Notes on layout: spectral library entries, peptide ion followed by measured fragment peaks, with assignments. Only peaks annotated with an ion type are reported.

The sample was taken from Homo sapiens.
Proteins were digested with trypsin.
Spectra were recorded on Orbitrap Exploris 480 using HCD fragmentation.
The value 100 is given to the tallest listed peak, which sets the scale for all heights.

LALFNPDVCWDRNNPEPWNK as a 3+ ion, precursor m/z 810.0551
120.08 <75> "imm. F" | 129.10 <36> "y(1)-18" | 147.11 <17> "y(1)" | 157.13 <56> "a(2)" | 159.09 <13> "imm. W"
185.13 <100> "b(2)" | 213.09 <17> "int. PD" | 261.16 <56> "y(2)" | 262.12 <23> "int. FN" | 284.14 <16> "int. PW"
298.21 <39> "b(3)" | 375.20 <15> "int. LFN" | 398.18 <16> "int. PWN" | 527.26 <12> "y(4)-17" | 544.29 <90> "y(4)"
770.39 <19> "y(6)" | 829.38 <24> "y(13)(2+)" | 926.91 <13> "y(15)-17(2+)" | 935.42 <93> "y(15)(2+)" | 992.44 <31> "y(16)(2+)"
1558.69 <13> "y(12)"
How sure: 0.99

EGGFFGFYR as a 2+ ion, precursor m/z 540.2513
120.08 <100> "imm. F" | 136.08 <7> "imm. Y" | 158.09 <3> "y(1)-17" | 159.08 <2> "a(2)" | 169.06 <11> "b(2)-18"
175.12 <14> "y(1)" | 177.10 <15> "int. GF-28" | 187.07 <3> "b(2)" | 205.10 <4> "int. GF" | 244.09 <5> "b(3)"
321.16 <8> "y(2)-17" | 338.18 <7> "y(2)" | 352.16 <2> "int. GFF" | 373.15 <6> "b(4)-18" | 468.22 <2> "y(3)-17"
485.25 <6> "y(3)" | 525.25 <3> "y(4)-17" | 542.27 <62> "y(4)" | 672.31 <2> "y(5)-17" | 689.34 <53> "y(5)"
836.41 <5> "y(6)" | 893.43 <7> "y(7)" | 950.45 <7> "y(8)"
How sure: 0.99

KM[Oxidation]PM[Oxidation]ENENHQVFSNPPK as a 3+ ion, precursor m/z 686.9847
120.08 <11> "imm. F" | 129.10 <94> "y(1)-18" | 147.11 <13> "y(1)" | 212.14 <44> "b(2)-64" | 226.16 <11> "y(2)-18"
244.17 <34> "y(2)" | 276.14 <24> "b(2)" | 341.22 <100> "y(3)" | 527.28 <8> "y(9)(2+)" | 636.26 <11> "b(10)(2+)"
689.36 <16> "y(6)" | 788.44 <25> "y(7)" | 843.87 <9> "y(14)(2+)" | 860.41 <28> "y(15)-64(2+)" | 892.40 <18> "y(15)(2+)"
916.48 <11> "y(8)"
How sure: 0.99

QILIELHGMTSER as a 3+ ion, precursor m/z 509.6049
175.12 <48> "y(1)" | 199.18 <32> "int. IL-28" | 214.15 <31> "a(2)" | 215.14 <12> "int. IE-28" | 224.14 <16> "b(2)-18"
227.18 <13> "int. IL" | 243.13 <16> "int. IE" | 251.15 <18> "int. LH" | 337.22 <12> "b(3)-18" | 409.18 <68> "y(7)(2+)"
465.73 <16> "y(8)(2+)" | 492.24 <15> "y(4)" | 503.60 <15> "parent-18(3+)" | 503.93 <17> "parent-17(3+)" | 521.24 <20> "y(9)-18(2+)"
530.25 <21> "y(9)(2+)" | 579.35 <22> "b(5)-18" | 586.79 <25> "y(10)(2+)" | 623.27 <14> "y(5)" | 643.34 <14> "y(11)(2+)"
680.30 <100> "y(6)" | 817.36 <39> "y(7)" | 1059.49 <12> "y(9)"
How sure: 0.99